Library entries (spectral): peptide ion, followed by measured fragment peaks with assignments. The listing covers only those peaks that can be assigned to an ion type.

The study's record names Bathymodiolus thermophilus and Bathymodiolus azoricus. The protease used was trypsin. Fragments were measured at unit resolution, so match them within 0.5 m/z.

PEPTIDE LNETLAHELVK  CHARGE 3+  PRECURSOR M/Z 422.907
* mass=147.04;height=52 y1
* mass=228.17;height=135 b2
* mass=348.90;height=63 y6++
* mass=357.04;height=29 b3
* mass=359.17;height=32 y3
* mass=405.14;height=386 y7++
* mass=455.90;height=149 y8++
* mass=488.45;height=27 y4
* mass=511.55;height=378 b9++
* mass=520.42;height=866 y9++
* mass=577.52;height=1000 y10++
ID confidence: almost certain, 99%